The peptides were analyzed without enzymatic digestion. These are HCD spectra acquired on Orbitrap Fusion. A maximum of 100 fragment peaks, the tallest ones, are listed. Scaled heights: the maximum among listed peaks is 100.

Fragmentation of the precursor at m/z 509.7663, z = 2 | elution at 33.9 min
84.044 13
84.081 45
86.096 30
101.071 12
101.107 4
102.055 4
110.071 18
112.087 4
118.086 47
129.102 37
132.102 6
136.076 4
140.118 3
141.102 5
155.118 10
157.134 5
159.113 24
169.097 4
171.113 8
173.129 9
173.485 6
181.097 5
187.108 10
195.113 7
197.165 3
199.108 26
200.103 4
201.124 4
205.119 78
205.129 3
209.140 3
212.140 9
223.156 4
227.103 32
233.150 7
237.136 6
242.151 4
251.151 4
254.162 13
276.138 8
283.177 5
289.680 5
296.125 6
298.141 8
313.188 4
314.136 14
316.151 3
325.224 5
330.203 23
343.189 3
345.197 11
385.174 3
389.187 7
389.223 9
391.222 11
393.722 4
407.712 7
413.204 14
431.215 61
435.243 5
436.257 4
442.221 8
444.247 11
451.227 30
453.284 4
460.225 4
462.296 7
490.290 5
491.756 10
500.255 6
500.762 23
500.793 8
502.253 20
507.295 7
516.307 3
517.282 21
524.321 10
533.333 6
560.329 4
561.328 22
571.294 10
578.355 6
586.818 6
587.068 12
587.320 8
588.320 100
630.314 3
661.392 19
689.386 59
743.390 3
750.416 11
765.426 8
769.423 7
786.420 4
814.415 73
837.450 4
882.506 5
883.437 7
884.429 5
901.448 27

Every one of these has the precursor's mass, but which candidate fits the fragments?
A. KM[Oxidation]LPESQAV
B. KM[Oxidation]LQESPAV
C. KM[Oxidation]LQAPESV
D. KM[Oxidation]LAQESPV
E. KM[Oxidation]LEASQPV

Result: C, KM[Oxidation]LQAPESV. Matched b and y ions by option: 7 for A, 9 for B, 15 for C, 9 for D and 7 for E.

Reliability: 99%
Assigned peaks: E-18 immonium at 84.044; K-17 immonium at 84.081; L/I immonium at 86.096; Q immonium at 101.071; a1 at 101.107; E immonium at 102.055; y1 at 118.086; int AP-28 at 141.102; int AP at 169.097; y2-18 at 187.108; int PE-28 at 199.108; int QA at 200.103; y2 at 205.119; b2-64 at 212.140; int PE at 227.103; int LQ at 242.151; b2 at 276.138; int PES-18 at 296.125; int APE at 298.141; int LQA at 313.188; int PES at 314.136; y3-18 at 316.151; b3-64 at 325.224; b6^2+ at 343.189; int APES at 385.174; int M[Oxidation]LQ at 389.187; b3 at 389.223; b7^2+ at 407.712; y4-18 at 413.204; y4 at 431.215; b8-18^2+ at 442.221; b8^2+ at 451.227; b4-64 at 453.284; int M[Oxidation]LQA at 460.225; b4-17 at 500.255; precursor-18^2+ at 500.762; y5 at 502.253; b4 at 517.282; b5-64 at 524.321; b5-17 at 571.294; b5 at 588.320; y6 at 630.314; y7 at 743.390; b7-64 at 750.416; a7 at 786.420; b7 at 814.415; b8-64 at 837.450; b8-18 at 883.437; b8-17 at 884.429; b8 at 901.448
Looks chimeric with: RPHVAQPTL, charge 2, m/z 509.79; its peaks: y1 at 132.102; y2 at 233.150; b2 at 254.162; y3 at 330.203; b3 at 391.222; b4 at 490.290; b5 at 561.328; b6 at 689.386; y7 at 765.426